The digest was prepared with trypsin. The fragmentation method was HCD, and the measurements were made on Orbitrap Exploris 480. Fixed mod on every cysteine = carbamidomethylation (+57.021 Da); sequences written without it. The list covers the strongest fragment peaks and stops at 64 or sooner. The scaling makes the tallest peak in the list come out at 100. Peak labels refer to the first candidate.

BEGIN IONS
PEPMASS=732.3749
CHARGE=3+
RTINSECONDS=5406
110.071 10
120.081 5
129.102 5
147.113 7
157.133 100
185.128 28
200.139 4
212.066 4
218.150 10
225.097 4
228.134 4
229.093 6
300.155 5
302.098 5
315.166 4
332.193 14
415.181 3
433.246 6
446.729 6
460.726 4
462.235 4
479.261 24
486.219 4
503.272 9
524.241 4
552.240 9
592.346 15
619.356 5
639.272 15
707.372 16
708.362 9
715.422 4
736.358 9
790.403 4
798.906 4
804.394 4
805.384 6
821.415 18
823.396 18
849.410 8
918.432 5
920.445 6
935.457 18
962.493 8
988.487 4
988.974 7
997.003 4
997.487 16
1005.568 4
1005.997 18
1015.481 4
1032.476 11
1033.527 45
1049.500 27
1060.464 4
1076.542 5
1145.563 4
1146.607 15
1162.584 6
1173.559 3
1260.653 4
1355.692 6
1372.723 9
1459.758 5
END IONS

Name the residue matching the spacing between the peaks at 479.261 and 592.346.
The spacing of 113.085 matches leucine or isoleucine (L/I), whose residue mass is 113.084.

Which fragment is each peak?
y1 147.113 | y2 218.150 | y3 332.193 | y4 479.261 | y5 592.346 | y6 707.372 | y7 821.415 | y8 935.457 | y9 1049.500 | y10 1162.584 | y12 1372.723 | y13 1459.758 | y14^2 798.906 | y18^2 1005.997 | b2 185.128 | b3 300.155 | b4 415.181 | b5 486.219 | b7 736.358 | b8 823.396 | b9 920.445 | b9^2 460.726 | b10 1033.527 | b11 1146.607 | b12 1260.653 | y1-18 129.102 | y2-18 200.139 | y3-17 315.166 | y4-17 462.235 | y7-17 804.394 | y8-17 918.432 | y9-17 1032.476 | y10-17 1145.563 | y12-17 1355.692 | y14-17^2 790.403 | y18-17^2 997.487 | b8-18 805.384 | a2 157.133 | a7 708.362 | HS internal 225.097 | LN internal 228.134 | NN internal 229.093 | DDA internal 302.098 | imm(H) 110.071 | imm(F) 120.081

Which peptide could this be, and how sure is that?
AIDDALHSPLLNNNDIFNAK, probability 0.99

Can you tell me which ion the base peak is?
The m/z 157.133 peak is a2, meaning the first 2 residues (AI), charge 1+, minus CO.

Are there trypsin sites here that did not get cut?
No.

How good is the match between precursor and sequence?
m/z (calc) = 732.3746; error = +0.5 ppm.

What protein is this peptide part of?
Cell division protein FtsZ (ftsZ, Q8A262, Bacteroides thetaiotaomicron), residues 243 to 262 (shared; other genes: 2).